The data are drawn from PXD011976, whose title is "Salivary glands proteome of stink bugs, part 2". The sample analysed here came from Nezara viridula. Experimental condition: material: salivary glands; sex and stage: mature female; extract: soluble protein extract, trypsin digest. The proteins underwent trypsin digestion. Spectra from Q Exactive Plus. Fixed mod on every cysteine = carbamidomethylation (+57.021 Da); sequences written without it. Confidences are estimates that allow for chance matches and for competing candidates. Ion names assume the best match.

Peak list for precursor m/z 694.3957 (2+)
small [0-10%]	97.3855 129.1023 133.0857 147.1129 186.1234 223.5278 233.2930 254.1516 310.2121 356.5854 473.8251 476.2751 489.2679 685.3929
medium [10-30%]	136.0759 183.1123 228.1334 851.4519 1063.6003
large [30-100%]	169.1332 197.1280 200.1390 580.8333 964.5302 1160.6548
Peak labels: y1 147.11, y4 476.28, y7 851.45, y8 964.53, y9 1063.60, y10 1160.65, y10++ 580.83, b2 228.13, y1-H2O 129.10, a2 200.14, parent-H2O++ 685.39, int(PV-CO) 169.13, int(PV) 197.13, int(LPV) 310.21, int(VLFE) 489.27
Match: NLPVLFEVISEK (0.99)
Calculated monoisotopic mass: 1386.7759 Da; Precursor error: +0.7 ppm; Intensity explained: 86%; Cleavages seen: 6 of 11; From protein: DRBM domain-containing protein (NEZAVI_LOCUS9734, A0A9P0MS06); Residues: 331-342; Taxon: Nezara viridula; Neutral mass: 1386.777 Da; Order not fixed by the main ion series: N1-L2, F6-V8, I9-E11